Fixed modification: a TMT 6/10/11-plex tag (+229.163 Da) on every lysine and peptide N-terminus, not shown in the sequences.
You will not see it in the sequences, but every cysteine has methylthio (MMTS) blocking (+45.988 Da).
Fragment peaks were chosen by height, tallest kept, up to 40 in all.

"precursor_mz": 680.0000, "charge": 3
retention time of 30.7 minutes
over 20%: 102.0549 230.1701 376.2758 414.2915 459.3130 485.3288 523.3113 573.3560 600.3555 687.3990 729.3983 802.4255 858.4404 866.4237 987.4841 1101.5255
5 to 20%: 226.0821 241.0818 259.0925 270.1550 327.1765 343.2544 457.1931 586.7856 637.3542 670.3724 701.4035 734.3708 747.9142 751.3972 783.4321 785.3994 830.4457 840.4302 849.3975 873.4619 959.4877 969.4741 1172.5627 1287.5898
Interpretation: LAADEEENADNNM[Oxidation]K (confident)
Mods: oxidation on M13; Molecular formula: C77[13C]8H138N20[15N]2O33S; Calculated mass: 2036.9726 Da; Matched intensity: 90%; Backbone bonds with an ion: 13 of 13; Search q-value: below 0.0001; Organism: Mus musculus; Measured neutral mass: 2036.978 Da
Peak labels:
102.0549 → imm(E)
230.1701 → intact tag
241.0818 → int EE-H2O
259.0925 → int EE
343.2544 → b1
376.2758 → y1
414.2915 → b2
459.3130 → y2-CH4SO
485.3288 → b3
523.3113 → y2
573.3560 → y3-CH4SO
600.3555 → b4
637.3542 → y3
687.3990 → y4-CH4SO
701.4035 → a5
729.3983 → b5
734.3708 → y4-NH3
751.3972 → y4
802.4255 → y5-CH4SO
830.4457 → a6
840.4302 → b6-H2O
849.3975 → y5-NH3
858.4404 → b6
866.4237 → y5
873.4619 → y6-CH4SO
959.4877 → a7
969.4741 → b7-H2O
987.4841 → b7
1101.5255 → b8
1172.5627 → b9
1287.5898 → b10

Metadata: The sample is from Mus musculus. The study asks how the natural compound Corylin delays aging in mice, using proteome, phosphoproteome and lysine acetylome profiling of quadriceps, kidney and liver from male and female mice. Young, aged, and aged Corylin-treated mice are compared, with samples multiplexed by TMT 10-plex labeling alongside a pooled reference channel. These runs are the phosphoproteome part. Experimental condition: strain: C57BL/6J; material: quadriceps muscle; extract: TiO2 phosphopeptide enrichment (acetyl-lysine flow-through); sex: male; mixed groups: young, aged, aged + Corylin, pooled reference. Digestion of the proteins employed trypsin. These spectra were measured on Orbitrap Fusion Lumos.